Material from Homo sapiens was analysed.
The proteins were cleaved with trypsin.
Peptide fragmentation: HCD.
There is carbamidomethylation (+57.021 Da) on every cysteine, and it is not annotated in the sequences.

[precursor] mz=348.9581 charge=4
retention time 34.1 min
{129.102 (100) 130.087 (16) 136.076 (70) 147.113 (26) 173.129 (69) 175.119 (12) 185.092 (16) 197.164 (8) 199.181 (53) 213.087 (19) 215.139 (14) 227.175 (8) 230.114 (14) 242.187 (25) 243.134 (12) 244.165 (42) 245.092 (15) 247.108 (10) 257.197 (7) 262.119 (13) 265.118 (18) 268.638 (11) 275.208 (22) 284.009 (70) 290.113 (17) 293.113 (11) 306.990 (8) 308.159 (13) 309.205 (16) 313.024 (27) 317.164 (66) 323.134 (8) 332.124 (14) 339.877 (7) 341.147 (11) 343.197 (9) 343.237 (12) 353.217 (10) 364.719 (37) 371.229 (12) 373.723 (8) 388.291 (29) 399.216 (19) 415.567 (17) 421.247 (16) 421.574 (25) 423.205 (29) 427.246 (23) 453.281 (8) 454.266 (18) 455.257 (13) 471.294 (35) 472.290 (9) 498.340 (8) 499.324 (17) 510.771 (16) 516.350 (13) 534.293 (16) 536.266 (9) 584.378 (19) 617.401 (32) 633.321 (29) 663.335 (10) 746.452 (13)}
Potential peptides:
  LKLEYETQIKK, 0.98
Mods: none; Error: +0.6 ppm; Explained intensity: 42%; Source protein: Centrosomal protein kizuna (KIZ, Q2M2Z5); Position in protein: 104-114; Precursor neutral mass: 1391.803 Da; Residues whose order the peaks leave open: L3-E4
Annotation: y1 at 147.113, y2 at 275.208, y3 at 388.291, y4 at 516.350, y5 at 617.401, y5++ at 309.205, y6 at 746.452, y6++ at 373.723, y7++ at 455.257, y10+++ at 427.246, b2 at 242.187, y1-H2O at 129.102, y1-NH3 at 130.087, y2-H2O at 257.197, y4-H2O at 498.340, y4-NH3 at 499.324, y6-H2O++ at 364.719, y8-H2O++ at 510.771, internal TQI at 343.197, internal KLE-H2O at 353.217, internal KLE at 371.229, internal TQIK at 471.294, internal KLEY at 534.293, Y immonium at 136.076